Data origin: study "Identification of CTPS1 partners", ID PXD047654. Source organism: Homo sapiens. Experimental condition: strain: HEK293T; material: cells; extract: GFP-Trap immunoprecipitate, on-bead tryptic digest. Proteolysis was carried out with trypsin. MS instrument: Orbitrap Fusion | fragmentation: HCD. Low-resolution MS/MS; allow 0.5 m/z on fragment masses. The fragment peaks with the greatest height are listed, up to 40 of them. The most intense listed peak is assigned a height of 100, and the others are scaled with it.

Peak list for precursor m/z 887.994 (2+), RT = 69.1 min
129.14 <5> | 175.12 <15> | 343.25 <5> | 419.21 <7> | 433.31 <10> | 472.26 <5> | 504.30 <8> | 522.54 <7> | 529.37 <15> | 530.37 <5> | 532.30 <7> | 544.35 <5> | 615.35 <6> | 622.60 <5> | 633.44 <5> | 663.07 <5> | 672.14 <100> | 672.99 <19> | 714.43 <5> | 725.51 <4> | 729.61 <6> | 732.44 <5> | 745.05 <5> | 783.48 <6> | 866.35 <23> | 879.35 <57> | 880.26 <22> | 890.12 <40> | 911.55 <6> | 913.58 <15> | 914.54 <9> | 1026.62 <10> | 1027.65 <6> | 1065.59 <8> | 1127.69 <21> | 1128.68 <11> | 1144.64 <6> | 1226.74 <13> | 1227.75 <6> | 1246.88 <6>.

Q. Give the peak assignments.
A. 175.12 y1 +R | 472.26 y4 +PLS | 529.37 y5 +G | 522.54 y10++ | 1144.64 y11 +T | 622.60 y12++ +V | 672.14 y13++ +V | 729.61 y14++ +D | 433.31 b4 | 532.30 b5 +V | 732.44 b7 +VT | 1246.88 b12 | 913.58 y9-NH3 | 1026.62 y10-NH3 | 1127.69 y11-NH3 | 1226.74 y12-NH3 | 663.07 y13-H2O++ | 714.43 b7-H2O | 504.30 a5 | 879.35 p-H2O++ | 530.37 y5 isotope | 1027.65 y10-NH3 isotope | 1128.68 y11-NH3 isotope | 1227.75 y12-NH3 isotope

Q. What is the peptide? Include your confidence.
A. IGFDVVTLSGTRGPLSR
Confidence: very strong

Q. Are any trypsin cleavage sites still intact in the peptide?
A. 1, namely after R12.

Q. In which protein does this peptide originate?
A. Cancer-related nucleoside-triphosphatase (NTPCR, Q9BSD7), residues 48 to 64.

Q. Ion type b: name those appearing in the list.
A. b4, b5, b7 and b12.